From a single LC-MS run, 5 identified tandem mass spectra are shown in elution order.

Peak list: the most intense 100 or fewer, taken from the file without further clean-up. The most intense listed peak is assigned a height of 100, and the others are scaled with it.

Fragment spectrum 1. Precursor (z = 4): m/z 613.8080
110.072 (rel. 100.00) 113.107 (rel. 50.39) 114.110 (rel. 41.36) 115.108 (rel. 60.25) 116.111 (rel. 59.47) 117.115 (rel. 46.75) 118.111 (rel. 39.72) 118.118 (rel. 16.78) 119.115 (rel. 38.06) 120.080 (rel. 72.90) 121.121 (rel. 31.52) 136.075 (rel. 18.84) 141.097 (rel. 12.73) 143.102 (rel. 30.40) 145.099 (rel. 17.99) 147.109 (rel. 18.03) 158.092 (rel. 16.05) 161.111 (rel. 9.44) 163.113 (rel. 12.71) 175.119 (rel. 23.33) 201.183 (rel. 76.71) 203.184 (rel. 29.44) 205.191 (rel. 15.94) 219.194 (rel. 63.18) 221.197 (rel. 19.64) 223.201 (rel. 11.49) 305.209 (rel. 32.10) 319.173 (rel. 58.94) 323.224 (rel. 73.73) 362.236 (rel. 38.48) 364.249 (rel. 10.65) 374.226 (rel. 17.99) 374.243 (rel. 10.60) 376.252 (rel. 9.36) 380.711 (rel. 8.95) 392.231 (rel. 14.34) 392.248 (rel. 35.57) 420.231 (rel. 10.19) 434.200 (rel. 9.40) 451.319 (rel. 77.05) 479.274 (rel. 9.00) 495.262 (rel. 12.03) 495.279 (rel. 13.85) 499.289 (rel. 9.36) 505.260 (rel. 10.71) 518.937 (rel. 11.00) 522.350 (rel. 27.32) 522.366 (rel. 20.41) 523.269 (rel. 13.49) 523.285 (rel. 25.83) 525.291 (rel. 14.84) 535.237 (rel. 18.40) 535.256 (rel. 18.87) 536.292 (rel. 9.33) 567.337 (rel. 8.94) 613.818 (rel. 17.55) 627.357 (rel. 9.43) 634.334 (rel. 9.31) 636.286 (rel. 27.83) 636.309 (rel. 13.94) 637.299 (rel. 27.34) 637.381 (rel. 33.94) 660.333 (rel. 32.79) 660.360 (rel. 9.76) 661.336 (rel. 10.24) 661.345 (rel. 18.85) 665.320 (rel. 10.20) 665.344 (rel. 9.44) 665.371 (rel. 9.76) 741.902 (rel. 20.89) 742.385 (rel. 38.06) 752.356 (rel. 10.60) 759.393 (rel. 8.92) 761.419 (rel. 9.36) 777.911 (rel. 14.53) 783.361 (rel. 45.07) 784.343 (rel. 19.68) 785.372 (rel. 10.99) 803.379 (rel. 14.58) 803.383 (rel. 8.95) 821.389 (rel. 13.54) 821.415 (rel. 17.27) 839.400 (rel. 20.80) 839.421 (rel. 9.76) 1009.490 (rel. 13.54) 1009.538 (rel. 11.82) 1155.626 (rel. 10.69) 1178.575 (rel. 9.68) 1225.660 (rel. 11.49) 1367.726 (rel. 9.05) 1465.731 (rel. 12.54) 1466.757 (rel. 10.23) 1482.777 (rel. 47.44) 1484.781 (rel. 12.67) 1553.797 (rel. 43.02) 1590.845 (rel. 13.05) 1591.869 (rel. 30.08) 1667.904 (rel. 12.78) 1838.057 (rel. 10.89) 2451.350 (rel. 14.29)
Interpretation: [+304.2054]-SSGESSVAVDNSEDFDAK[+304.2054] (high)
Error: +6.8 ppm
Explained intensity: 29%
Species: Arachis hypogaea
Assignments: y1 (451.319), reporter (115.108), reporter (116.111), reporter (113.107), reporter (117.115), reporter (114.110), reporter (118.111), reporter (119.115), b1 (392.248), y3 (637.381), tag ion (305.209), reporter (121.121), y2 (522.350), b6 (839.400), reporter (118.118), b6-H2O (821.389), b8 (1009.490), a1 (364.249), b5 (752.356), b4 (665.344), b3 (536.292), b2 (479.274)

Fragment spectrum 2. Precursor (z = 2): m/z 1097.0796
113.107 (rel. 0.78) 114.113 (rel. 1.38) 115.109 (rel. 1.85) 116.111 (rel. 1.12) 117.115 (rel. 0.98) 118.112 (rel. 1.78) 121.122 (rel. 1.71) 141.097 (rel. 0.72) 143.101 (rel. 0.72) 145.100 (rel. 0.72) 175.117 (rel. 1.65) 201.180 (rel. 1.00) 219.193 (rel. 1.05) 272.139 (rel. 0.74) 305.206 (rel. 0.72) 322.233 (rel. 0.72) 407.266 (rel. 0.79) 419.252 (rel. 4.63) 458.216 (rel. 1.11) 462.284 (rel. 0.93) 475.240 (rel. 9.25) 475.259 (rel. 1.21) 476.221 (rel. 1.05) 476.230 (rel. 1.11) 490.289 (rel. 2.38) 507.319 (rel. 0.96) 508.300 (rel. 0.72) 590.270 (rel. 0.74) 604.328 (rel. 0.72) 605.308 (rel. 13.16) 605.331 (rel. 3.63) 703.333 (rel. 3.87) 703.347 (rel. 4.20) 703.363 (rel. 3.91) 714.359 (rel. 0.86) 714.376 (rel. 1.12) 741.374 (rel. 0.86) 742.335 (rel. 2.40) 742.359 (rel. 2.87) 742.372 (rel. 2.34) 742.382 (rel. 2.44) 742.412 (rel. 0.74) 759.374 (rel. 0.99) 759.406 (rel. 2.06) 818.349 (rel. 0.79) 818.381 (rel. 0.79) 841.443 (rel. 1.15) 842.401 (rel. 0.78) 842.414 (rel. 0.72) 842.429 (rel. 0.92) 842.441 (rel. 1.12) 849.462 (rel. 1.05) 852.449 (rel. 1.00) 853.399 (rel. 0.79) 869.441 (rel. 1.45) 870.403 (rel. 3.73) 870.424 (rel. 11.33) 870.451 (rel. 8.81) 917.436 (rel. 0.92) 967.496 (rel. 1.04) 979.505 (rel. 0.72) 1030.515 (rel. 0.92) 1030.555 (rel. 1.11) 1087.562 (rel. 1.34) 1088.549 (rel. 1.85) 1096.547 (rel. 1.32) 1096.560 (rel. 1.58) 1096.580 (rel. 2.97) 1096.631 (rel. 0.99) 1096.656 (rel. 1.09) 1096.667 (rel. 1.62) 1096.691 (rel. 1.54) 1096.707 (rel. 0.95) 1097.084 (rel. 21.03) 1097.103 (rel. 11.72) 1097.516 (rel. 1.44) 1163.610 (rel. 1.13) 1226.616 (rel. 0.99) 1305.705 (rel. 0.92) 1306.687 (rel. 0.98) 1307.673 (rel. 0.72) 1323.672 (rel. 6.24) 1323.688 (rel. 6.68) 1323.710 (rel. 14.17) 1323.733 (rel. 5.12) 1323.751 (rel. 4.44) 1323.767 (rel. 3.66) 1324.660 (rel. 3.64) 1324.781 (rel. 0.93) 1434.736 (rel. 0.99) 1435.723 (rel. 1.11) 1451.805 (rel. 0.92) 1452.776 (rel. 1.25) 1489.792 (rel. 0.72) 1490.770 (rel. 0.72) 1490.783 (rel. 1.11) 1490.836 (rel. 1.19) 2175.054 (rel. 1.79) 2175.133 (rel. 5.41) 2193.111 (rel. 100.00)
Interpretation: [+304.2054]-NAN[+0.9840]HQPPVLVDLDWNR (very high)
Error: +7.5 ppm
Explained intensity: 27%
Assignments: y11 (1323.710), y10-NH3(2+) (605.308), b5 (870.424), y3 (475.240), b1 (419.252), y5 (703.347), b3 (605.331), b4 (742.382), b2 (490.289), reporter (115.109), parent-NH3(2+) (1088.549), reporter (118.112), reporter (121.122), y1 (175.117), reporter (114.113), b8 (1163.610), reporter (116.111), a5 (842.441), b11 (1490.783), y3-NH3 (458.216), b6 (967.496), y12-NH3 (1434.736), reporter (117.115), y11-NH3 (1306.687), y7 (917.436), y11-H2O (1305.705), y8 (1030.515), internal PPVL (407.266), y6 (818.381), b5-NH3 (853.399), reporter (113.107), y4 (590.270), y2-NH3 (272.139)

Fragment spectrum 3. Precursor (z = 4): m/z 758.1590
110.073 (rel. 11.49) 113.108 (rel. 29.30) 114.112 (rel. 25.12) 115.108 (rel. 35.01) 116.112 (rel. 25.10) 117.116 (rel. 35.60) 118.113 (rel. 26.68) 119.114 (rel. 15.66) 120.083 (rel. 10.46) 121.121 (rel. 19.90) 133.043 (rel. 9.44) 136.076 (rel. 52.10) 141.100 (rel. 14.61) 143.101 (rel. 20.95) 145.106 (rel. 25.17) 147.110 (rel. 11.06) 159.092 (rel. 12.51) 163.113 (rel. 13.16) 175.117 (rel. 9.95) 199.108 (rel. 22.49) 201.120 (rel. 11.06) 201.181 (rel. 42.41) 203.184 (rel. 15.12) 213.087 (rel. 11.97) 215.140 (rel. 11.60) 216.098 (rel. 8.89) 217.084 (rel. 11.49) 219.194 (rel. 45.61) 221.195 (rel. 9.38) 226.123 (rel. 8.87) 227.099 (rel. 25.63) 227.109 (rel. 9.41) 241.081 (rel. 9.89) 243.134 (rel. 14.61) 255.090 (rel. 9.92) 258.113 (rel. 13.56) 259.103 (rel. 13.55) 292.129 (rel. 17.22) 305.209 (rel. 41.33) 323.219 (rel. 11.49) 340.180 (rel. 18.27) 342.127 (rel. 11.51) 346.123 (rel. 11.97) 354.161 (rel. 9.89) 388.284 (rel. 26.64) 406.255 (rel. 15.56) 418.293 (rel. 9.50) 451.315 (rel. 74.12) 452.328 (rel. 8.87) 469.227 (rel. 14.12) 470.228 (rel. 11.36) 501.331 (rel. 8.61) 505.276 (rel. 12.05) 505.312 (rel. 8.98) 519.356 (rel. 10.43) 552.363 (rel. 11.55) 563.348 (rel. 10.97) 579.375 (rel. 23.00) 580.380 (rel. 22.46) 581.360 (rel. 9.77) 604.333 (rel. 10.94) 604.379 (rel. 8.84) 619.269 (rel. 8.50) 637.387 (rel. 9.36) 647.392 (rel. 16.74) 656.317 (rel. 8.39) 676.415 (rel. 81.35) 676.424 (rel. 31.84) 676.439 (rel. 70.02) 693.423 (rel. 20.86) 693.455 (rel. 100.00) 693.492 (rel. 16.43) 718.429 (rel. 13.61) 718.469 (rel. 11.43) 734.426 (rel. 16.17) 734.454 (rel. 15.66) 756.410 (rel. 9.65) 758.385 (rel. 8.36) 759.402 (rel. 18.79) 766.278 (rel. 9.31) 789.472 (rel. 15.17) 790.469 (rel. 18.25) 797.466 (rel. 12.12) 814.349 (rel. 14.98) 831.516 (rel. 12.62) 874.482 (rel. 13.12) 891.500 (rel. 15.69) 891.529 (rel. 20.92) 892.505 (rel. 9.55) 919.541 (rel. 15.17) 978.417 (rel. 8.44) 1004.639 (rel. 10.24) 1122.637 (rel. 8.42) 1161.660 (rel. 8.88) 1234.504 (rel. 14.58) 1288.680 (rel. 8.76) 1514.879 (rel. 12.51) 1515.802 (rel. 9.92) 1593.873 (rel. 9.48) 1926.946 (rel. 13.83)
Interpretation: K[+304.2054]FLPELESEEYQELVTNPQK[+304.2054] (high)
Error: -4.9 ppm
Explained intensity: 40%
Assignments: b3 (693.455), y1 (451.315), b3-NH3 (676.439), immonium Y (136.076), tag ion (305.209), reporter (117.116), reporter (115.108), y3 (676.424), reporter (113.108), reporter (118.113), reporter (114.112), reporter (116.112), y2 (579.375), y5 (891.529), reporter (121.121), y4 (790.469), reporter (119.114), b5 (919.541), internal PELE (469.227), b13 (1926.946), y5-NH3 (874.482), internal ESE (346.123), b2-NH3 (563.348), b7 (1161.660)

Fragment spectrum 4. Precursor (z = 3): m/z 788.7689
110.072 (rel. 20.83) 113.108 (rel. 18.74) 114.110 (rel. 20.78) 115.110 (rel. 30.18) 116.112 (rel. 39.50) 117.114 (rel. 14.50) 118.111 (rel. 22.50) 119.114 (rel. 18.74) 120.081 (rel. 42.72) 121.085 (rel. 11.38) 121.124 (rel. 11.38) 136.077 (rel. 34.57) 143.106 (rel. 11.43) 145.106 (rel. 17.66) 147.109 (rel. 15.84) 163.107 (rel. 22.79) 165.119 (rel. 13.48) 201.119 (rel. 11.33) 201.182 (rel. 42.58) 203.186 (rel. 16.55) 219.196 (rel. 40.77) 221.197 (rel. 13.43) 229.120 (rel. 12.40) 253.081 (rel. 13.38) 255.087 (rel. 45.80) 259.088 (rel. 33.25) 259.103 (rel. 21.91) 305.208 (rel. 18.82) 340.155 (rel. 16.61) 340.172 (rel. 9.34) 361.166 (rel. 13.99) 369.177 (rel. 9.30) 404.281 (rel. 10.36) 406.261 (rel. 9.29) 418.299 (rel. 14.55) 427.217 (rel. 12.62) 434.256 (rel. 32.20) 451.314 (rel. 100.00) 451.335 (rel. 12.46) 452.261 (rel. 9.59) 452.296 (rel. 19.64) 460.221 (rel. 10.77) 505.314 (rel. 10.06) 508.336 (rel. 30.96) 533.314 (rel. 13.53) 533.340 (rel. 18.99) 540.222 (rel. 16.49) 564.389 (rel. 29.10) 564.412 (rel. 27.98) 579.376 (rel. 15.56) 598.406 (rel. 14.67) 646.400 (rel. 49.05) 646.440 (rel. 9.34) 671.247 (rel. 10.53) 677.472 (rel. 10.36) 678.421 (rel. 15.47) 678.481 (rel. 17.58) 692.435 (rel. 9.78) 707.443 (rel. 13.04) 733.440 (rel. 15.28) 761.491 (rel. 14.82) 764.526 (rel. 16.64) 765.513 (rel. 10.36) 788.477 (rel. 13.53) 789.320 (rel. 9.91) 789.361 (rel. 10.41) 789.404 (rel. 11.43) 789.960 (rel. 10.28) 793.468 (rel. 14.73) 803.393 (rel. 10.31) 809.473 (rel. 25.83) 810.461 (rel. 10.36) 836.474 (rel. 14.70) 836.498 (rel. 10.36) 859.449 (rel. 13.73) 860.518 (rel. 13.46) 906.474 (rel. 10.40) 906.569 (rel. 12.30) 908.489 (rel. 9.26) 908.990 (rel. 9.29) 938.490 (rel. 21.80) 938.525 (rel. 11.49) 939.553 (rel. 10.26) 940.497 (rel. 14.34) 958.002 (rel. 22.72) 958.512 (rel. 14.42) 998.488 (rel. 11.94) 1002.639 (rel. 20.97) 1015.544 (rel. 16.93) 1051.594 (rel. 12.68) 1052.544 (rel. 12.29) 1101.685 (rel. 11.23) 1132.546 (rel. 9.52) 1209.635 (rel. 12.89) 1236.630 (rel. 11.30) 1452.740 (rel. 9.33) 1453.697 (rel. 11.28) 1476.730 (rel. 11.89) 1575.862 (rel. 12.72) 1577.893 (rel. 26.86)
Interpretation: [+304.2054]-EVLYELNDDGFSLLK[+304.2054] with an M+1 precursor (high); alternatively [+304.2054]-EVLYELN[+0.9840]DDGFSLLK[+304.2054] (very low)
A deamidated peptide is hard to tell from a heavier isotope of the unmodified one.
Explained intensity: 29%
Assignments for the first candidate: y1 (451.314), b3 (646.400), reporter (116.112), immonium Y (136.077), b1 (434.256), reporter (115.110), y2 (564.412), b4 (809.473), reporter (118.111), reporter (114.110), reporter (113.108), reporter (119.114), y4 (764.526), reporter (117.114), y12(2+) (859.449), b2 (533.314), b6 (1051.594), b5 (938.525), b10 (1452.740), a1 (406.261)

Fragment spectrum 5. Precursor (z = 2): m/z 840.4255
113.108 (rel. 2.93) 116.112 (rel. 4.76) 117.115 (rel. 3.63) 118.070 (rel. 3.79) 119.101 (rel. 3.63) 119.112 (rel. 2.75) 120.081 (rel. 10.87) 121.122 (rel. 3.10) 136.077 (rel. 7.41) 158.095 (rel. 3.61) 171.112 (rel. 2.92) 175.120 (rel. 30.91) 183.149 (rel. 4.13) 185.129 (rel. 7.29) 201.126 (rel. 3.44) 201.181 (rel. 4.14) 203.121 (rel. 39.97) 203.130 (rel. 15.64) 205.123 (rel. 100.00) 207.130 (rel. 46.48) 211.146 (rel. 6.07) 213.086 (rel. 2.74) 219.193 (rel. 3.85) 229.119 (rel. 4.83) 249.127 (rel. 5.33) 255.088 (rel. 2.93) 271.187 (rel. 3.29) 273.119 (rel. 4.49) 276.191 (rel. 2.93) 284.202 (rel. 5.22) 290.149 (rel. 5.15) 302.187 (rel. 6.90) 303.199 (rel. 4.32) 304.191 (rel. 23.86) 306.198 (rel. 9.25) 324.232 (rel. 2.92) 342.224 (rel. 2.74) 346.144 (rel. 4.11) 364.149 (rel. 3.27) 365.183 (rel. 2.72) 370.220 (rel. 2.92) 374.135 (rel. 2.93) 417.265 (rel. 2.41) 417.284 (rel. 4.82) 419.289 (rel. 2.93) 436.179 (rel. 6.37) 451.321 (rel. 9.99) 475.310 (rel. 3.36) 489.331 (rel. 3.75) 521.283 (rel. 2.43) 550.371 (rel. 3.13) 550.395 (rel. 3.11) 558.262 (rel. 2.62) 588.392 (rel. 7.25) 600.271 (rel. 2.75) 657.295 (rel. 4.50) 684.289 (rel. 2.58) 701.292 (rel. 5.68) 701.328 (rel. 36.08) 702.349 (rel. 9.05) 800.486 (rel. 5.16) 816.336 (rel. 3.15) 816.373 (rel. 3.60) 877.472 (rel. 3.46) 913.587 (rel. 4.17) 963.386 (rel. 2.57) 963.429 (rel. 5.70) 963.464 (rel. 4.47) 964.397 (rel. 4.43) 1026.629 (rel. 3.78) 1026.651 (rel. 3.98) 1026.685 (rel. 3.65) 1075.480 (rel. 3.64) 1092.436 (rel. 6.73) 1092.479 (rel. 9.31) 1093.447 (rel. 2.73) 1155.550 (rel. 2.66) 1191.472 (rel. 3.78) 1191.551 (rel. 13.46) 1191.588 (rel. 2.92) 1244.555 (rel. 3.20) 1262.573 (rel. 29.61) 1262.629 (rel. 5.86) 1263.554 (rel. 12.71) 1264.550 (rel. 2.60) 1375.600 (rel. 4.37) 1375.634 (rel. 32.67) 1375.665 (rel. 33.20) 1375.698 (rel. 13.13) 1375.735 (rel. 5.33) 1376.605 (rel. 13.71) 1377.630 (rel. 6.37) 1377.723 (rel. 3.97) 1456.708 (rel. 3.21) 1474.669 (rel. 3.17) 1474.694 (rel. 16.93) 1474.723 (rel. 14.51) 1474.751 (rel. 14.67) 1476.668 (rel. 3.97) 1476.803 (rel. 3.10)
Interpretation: [+304.2054]-IAVEFDTFYDR (very high)
Error: -8.6 ppm
Explained intensity: 23%
Species: Arachis hypogaea
Assignments: y5 (701.328), y1 (175.120), y10 (1262.573), y9 (1191.551), y8 (1092.479), immonium Y (136.077), b3 (588.392), y3-NH3 (436.179), y7 (963.429), y2 (290.149), reporter (116.112), y2-NH3 (273.119), b2 (489.331), reporter (117.115), reporter (119.101), y1-NH3 (158.095), y10-H2O (1244.555), y6 (816.336), reporter (121.122), reporter (113.108), reporter (119.112), y4 (600.271), y5-NH3 (684.289)

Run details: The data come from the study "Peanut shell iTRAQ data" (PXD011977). The sample derives from Arachis hypogaea. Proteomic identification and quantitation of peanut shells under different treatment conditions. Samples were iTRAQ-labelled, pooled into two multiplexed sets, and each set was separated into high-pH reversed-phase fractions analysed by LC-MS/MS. The sample: run type: fraction series; material: shell; extract: high-pH reversed-phase peptide fraction; itraq channels: mixed treatment conditions. Protease: trypsin. Mass spectrometer used: TripleTOF 5600.